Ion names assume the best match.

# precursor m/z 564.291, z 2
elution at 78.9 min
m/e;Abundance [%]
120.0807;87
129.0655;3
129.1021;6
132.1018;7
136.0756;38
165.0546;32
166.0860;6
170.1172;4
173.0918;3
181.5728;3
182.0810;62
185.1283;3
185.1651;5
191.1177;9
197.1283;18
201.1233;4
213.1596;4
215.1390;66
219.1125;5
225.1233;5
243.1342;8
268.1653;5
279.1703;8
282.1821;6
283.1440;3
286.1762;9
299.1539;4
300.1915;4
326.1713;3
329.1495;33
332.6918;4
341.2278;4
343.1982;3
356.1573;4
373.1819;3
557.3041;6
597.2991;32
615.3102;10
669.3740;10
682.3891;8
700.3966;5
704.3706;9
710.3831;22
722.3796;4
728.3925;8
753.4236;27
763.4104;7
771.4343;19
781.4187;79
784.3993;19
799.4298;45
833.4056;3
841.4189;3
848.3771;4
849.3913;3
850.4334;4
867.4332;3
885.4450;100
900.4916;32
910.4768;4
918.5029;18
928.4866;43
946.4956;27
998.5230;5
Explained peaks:
182.0810: y1 +Y
329.1495: y2 +F
669.3740: y5 +RLA
784.3993: y6 +D
885.4450: y7 +T
998.5230: y8 +L
243.1342: b2 +EL
615.3102: b5 +TDR
728.3925: b6 +L
799.4298: b7 +A
946.4956: b8 +F
867.4332: y7-18
225.1233: b2-18
326.1713: b3-18
597.2991: b5-18
299.1539: b5-18(2+)
710.3831: b6-18
781.4187: b7-18
928.4866: b8-18
215.1390: a2
700.3966: a6
771.4343: a7
918.5029: a8
185.1283: internal LA
191.1177: internal AF-28
219.1125: internal AF
341.2278: internal RLA
373.1819: internal TDR
120.0807: F immonium
136.0756: Y immonium
Possible identities:
1. ELTDRLAFY, probability 99%
Calculated monoisotopic mass: 1126.5659 Da | Cleavages seen: 8 of 8 | Neutral mass: 1126.567 Da | Order taken from the database: none

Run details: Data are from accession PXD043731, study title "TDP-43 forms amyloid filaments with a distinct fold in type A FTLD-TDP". Species sampled: Homo sapiens. Digested with chymotrypsin. Measured on Orbitrap Eclipse (HCD).